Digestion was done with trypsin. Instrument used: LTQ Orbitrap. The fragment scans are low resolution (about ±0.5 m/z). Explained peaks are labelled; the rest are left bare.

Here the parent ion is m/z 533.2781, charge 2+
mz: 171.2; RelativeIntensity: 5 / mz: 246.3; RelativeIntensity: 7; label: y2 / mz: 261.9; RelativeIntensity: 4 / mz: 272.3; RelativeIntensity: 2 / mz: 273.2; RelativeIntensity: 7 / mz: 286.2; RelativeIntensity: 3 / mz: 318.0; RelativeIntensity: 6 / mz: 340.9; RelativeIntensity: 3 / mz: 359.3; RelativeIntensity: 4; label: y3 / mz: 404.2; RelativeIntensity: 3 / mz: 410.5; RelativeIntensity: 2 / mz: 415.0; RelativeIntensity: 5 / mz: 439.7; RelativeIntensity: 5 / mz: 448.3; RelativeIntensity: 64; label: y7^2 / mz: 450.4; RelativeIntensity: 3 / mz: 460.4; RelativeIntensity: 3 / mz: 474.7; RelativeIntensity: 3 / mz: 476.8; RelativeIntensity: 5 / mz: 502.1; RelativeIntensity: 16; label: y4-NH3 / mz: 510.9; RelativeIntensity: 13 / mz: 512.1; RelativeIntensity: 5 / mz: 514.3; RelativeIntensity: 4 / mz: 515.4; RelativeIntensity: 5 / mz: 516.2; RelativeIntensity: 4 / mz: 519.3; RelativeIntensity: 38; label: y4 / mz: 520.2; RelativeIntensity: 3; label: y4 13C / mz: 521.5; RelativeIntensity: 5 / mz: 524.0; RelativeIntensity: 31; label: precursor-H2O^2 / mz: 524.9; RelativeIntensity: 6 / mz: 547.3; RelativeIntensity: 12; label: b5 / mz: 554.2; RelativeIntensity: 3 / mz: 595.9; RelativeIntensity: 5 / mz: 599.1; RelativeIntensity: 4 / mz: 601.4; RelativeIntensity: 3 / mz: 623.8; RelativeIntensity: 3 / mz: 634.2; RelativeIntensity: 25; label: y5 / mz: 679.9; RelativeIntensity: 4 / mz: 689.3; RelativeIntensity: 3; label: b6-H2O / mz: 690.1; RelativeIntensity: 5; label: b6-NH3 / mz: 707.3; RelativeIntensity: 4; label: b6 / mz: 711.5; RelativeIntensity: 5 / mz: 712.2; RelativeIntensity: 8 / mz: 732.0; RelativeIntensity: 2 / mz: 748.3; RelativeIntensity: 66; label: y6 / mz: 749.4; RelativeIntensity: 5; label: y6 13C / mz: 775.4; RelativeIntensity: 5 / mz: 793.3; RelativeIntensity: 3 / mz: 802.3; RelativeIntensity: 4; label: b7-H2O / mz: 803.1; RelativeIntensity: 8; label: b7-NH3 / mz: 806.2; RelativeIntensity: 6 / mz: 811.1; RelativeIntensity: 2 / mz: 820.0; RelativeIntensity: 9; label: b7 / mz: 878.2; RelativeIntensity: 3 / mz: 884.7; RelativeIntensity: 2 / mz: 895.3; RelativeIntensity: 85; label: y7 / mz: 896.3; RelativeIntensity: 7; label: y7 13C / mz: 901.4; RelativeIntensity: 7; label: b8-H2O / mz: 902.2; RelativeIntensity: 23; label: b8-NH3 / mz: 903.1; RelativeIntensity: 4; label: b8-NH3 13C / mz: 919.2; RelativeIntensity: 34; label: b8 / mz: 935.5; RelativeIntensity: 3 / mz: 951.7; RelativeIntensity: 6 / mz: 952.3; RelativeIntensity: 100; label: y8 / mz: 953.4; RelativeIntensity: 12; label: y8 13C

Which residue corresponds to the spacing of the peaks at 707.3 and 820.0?
It works out to 112.7, which fits leucine or isoleucine (L/I) (residue mass 113.1).

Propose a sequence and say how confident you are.
IGFNDC(cam)LVK
Posterior probability: 0.99

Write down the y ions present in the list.
y2, y3, y4, y5, y6, y7 and y8.

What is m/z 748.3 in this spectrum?
At m/z 748.3 the ion is y6, which denotes the last 6 residues (NDCLVK), charge 1+.